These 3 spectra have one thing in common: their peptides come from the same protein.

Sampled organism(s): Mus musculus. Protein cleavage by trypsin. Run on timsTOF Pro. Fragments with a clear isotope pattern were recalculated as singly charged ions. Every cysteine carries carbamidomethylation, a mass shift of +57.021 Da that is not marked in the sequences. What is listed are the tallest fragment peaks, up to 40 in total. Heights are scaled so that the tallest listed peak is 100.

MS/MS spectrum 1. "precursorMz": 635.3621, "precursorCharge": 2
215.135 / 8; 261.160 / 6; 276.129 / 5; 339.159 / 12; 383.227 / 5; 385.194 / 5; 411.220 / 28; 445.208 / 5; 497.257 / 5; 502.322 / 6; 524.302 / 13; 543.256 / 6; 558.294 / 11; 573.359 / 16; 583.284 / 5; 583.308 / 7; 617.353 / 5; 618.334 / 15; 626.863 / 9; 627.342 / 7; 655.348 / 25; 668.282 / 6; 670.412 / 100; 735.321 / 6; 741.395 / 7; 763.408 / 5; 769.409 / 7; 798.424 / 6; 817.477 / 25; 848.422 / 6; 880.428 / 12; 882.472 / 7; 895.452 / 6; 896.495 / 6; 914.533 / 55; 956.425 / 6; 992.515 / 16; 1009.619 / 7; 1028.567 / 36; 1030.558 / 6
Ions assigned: y4+ = 502.322, y5+ +A = 573.359, y6+ +P = 670.412, y7+ +F = 817.477, y8+ +P = 914.533, y9+ +N = 1028.567, b5-NH3+ = 583.284, b9-H2O+ = 992.515, internal-PAEL = 411.220, internal-FPAE = 445.208
Sequence: QLNPFPAELIK, probability 0.99

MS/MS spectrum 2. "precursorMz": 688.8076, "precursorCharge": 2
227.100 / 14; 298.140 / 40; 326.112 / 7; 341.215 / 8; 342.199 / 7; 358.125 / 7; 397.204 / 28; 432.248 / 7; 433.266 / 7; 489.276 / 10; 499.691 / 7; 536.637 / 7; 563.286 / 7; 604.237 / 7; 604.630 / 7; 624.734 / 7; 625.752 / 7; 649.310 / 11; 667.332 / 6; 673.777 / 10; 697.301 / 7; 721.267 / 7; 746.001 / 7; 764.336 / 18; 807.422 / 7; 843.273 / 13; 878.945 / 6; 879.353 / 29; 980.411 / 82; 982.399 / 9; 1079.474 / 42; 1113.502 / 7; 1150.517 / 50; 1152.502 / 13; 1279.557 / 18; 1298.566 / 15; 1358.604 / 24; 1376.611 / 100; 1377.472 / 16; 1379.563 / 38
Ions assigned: y4+ = 432.248, y5+ +G = 489.276, y6+ +C = 649.310, y7+ +D = 764.336, y8+ +D = 879.353, y9+ +T = 980.411, y10+ +V = 1079.474, y11+ +A = 1150.517, y12+ +E = 1279.557, b2+ +PE = 227.100, b3+ +A = 298.140, b4+ +V = 397.204, parent+ = 1376.611
Sequence: PEAVTDDCGSLGR, probability 0.99

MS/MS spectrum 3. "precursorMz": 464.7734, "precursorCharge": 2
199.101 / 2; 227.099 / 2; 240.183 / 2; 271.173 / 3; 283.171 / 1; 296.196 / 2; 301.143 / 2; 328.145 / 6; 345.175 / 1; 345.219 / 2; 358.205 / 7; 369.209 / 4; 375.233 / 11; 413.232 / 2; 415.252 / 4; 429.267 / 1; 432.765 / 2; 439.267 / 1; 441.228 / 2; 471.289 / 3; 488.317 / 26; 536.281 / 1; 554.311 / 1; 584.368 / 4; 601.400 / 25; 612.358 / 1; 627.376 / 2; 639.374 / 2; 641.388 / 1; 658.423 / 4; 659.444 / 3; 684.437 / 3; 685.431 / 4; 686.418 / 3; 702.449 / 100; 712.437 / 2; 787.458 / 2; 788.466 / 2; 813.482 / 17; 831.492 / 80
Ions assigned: y3+ +SLR = 375.233, y4+ +L = 488.317, y5+ +L = 601.400, y6+ +T = 702.449, y7+ +E = 831.492, b2+ +PE = 227.099, b3+ +T = 328.145, b4+ +L = 441.228, b5+ +L = 554.311, y2-NH3+ = 271.173, y3-NH3+ = 358.205, y4-NH3+ = 471.289, y5-NH3+ = 584.368, y6-H2O+ = 684.437, y6-NH3+ = 685.431, y7-H2O+ = 813.482, internal-TLLS = 415.252
Sequence: PETLLSLR, probability 0.99

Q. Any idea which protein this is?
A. Prominin-2 (Prom2, Q3UUY6).

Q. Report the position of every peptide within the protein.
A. PEAVTDDCGSLGR (23-35), QLNPFPAELIK (75-85), PETLLSLR (191-198).

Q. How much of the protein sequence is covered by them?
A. 4% of the sequence (32 out of 835 residues).